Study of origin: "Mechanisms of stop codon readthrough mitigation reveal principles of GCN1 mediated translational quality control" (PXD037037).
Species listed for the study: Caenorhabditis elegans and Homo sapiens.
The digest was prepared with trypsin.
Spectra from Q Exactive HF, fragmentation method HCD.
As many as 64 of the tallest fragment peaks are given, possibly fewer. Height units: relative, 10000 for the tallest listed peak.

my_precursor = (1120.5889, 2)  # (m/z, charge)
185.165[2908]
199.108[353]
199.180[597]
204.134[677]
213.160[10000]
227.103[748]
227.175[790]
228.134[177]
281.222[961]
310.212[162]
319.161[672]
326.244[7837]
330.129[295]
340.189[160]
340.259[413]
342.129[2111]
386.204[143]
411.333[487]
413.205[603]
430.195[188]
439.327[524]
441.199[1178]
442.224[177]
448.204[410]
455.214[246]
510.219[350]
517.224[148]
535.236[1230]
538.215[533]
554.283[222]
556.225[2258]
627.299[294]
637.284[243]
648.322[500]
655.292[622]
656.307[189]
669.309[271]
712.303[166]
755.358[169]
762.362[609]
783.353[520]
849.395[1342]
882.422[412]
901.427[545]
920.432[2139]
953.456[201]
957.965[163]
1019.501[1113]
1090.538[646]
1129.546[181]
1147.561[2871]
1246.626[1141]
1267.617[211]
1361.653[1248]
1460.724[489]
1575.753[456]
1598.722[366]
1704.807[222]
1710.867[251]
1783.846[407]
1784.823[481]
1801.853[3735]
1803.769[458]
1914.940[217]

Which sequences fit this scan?
- VILLPEDVDVGAVASNLSEDGK (confidence 99%)

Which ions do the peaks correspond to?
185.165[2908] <a2>
199.108[353] <int PE-28>
199.180[597] <int IL-28>
204.134[677] <y2>
213.160[10000] <b2>
227.103[748] <int PE>
227.175[790] <int IL>
228.134[177] <int NL>
281.222[961] <none>
310.212[162] <none>
319.161[672] <y3>
326.244[7837] <b3>
330.129[295] <int DVD>
340.189[160] <int LPE>
340.259[413] <int ILL>
342.129[2111] <int PED>
386.204[143] <int ASNL>
411.333[487] <a4>
413.205[603] <none>
430.195[188] <y4-18>
439.327[524] <b4>
441.199[1178] <int PEDV>
442.224[177] <none>
448.204[410] <y4>
455.214[246] <int LPED>
510.219[350] <none>
517.224[148] <y5-18>
535.236[1230] <y5>
538.215[533] <none>
554.283[222] <none>
556.225[2258] <int PEDVD>
627.299[294] <none>
637.284[243] <none>
648.322[500] <y6>
655.292[622] <int PEDVDV>
656.307[189] <none>
669.309[271] <none>
712.303[166] <none>
755.358[169] <none>
762.362[609] <y7>
783.353[520] <none>
849.395[1342] <y8>
882.422[412] <none>
901.427[545] <y18^2>
920.432[2139] <y9>
953.456[201] <none>
957.965[163] <y19^2>
1019.501[1113] <y10>
1090.538[646] <y11>
1129.546[181] <y12-18>
1147.561[2871] <y12>
1246.626[1141] <y13>
1267.617[211] <none>
1361.653[1248] <y14>
1460.724[489] <y15>
1575.753[456] <y16>
1598.722[366] <none>
1704.807[222] <y17>
1710.867[251] <none>
1783.846[407] <y18-18>
1784.823[481] <y18-17>
1801.853[3735] <y18>
1803.769[458] <none>
1914.940[217] <y19>

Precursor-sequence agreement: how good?
From the calculated m/z, 1120.5865, an error of +2.2 ppm follows.

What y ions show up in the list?
y2, y3, y4, y5, y6, y7, y8, y9, y10, y11, y12, y13, y14, y15, y16, y17, y18 and y19.